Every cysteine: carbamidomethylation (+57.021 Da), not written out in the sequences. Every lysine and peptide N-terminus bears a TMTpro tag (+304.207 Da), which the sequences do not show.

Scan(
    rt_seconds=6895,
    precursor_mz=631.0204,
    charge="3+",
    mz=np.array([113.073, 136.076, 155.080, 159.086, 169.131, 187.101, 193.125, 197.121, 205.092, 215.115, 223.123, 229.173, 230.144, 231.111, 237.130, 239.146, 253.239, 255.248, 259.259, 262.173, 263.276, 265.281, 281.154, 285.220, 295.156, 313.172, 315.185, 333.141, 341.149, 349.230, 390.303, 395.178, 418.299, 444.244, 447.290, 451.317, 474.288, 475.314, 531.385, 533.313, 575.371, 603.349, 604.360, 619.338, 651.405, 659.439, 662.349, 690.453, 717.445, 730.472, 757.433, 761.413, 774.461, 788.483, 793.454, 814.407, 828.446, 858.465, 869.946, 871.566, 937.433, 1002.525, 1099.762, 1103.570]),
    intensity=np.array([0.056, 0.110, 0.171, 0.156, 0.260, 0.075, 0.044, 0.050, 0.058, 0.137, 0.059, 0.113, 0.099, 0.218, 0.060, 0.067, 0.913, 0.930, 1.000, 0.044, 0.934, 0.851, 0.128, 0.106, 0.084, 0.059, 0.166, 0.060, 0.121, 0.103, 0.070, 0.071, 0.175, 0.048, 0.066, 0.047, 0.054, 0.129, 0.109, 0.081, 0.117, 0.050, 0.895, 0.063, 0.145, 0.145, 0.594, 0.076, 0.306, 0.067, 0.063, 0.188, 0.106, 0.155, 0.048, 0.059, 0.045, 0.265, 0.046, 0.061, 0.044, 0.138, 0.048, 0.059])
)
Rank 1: IGEIATGSPVSTELGR
Posterior probability: 99%
Close rivals: none
PTMs: only the fixed ones | Molecular formula: C75[13C]7H140N20[15N]2O28 | Cleavages seen: 9 of 15 | Measured neutral mass: 1890.039 Da | Order not shown by the fragments: G7-S8, S11-R16
Fragment ions: 215.115 -> y2-17 | 390.303 -> a1 | 418.299 -> b1 | 475.314 -> b2 | 604.360 -> b3 | 662.349 -> y6 | 717.445 -> b4 | 761.413 -> y7 | 788.483 -> b5 | 858.465 -> y8 | 1002.525 -> y10 | 1103.570 -> y11

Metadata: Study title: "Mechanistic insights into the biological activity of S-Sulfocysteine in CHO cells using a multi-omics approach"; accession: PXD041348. Sampled organism(s): Cricetulus griseus. Conditions of this sample: run type: fraction series; strain: CHO-K1 GS; material: cells; extract: tryptic peptides, high pH reversed-phase fraction; fraction: fraction 2. Proteins were cut into peptides with trypsin. The instrument was timsTOF Pro.